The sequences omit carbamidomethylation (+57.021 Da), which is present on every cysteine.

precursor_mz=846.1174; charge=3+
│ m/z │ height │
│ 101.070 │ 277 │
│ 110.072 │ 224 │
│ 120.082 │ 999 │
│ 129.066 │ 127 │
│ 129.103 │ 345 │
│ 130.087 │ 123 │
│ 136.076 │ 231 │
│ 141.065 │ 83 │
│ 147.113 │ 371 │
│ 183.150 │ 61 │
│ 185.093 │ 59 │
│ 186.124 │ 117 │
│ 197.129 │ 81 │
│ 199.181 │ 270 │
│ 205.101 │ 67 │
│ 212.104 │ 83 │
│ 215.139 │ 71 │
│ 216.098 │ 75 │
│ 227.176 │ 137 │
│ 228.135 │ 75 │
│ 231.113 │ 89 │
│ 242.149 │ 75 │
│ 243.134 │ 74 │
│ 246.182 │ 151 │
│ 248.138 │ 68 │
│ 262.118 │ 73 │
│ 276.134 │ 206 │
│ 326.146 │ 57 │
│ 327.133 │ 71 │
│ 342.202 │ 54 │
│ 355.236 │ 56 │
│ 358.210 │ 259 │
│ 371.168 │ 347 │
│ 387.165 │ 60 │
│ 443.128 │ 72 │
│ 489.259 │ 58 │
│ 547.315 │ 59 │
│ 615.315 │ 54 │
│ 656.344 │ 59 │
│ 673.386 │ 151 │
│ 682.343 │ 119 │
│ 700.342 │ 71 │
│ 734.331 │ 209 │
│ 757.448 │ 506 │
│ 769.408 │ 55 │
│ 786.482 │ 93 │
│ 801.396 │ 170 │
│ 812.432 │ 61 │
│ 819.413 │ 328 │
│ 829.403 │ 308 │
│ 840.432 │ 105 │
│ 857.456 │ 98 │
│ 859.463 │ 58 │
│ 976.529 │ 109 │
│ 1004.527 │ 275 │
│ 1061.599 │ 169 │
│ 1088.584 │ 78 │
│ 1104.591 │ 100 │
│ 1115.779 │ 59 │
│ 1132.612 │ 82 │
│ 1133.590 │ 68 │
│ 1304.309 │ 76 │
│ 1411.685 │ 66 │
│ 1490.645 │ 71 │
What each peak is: y1+ = 147.113 | y2+ = 246.182 | y6+ = 673.386 | y7+ = 786.482 | y9+ = 1061.599 | y14++ = 840.432 | b2+ = 276.134 | b4+ = 489.259 | b8+ = 857.456 | b9+ = 1004.527 | b10+ = 1132.612 | y1-H2O+ = 129.103 | y1-NH3+ = 130.087 | b7-NH3+ = 769.408 | b11-NH3++ = 615.315 | a1+ = 101.070 | a2+ = 248.138 | a10+ = 1104.591 | int. LEV = 342.202 | imm(F) = 120.082
Ranked matches:
* QFGRPISAFQNTQFQLANLEVK (0.90)
Modifications: none
Theoretical neutral mass: 2535.3234 Da
Error: +2.7 ppm
Matched intensity: 41%
Backbone bonds with an ion: 10 of 21
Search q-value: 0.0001
Protein match: Cyclohex-1-ene-1-carbonyl-CoA dehydrogenase (bcd, A0A0B7GY05)
Location: 272-293
Precursor neutral mass: 2535.330 Da

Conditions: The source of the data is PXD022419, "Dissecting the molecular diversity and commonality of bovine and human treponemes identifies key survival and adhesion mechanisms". Protease for the digest: trypsin. The mass spectrometer was Q Exactive.